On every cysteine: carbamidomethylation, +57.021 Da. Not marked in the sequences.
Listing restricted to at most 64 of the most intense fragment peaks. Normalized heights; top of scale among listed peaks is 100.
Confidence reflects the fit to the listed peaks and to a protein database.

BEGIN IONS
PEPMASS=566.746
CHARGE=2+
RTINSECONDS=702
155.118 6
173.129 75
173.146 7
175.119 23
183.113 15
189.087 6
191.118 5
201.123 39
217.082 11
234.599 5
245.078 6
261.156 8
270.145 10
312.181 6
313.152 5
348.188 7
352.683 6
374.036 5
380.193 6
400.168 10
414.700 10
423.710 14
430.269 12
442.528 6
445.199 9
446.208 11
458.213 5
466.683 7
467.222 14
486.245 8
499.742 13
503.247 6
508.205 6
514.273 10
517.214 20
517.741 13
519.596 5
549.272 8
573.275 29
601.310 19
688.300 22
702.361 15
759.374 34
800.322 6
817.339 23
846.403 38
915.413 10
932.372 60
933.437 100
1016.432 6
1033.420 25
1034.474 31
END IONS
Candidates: {"VTDEDSSSHR": "99%"}
Elemental formula: C43H69N15O21
Backbone bonds with an ion: 8 of 9
Peptide ends: one end was not made by the enzyme
Residues the ladder does not order: none
Annotated peaks: 173.13 is a2; 175.12 is y1; 183.11 is b2-H2O; 189.09 is internal TD-CO; 201.12 is b2; 217.08 is internal TD; 245.08 is internal DE; 312.18 is y2; 400.17 is y7-H2O++; 445.20 is b4; 466.68 is y8++; 486.25 is y4; 508.21 is y9-H2O++; 517.21 is y9++; 573.28 is y5; 688.30 is y6; 800.32 is y7-NH3; 817.34 is y7; 932.37 is y8; 1033.42 is y9

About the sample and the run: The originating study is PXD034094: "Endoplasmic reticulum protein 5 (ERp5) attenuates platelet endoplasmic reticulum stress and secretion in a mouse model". Sample origin: Mus musculus. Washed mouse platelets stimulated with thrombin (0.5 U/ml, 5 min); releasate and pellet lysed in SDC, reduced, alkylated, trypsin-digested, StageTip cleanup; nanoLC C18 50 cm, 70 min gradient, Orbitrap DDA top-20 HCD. The enzyme used for digestion was trypsin. MS instrument: Q Exactive HF | fragmentation: HCD.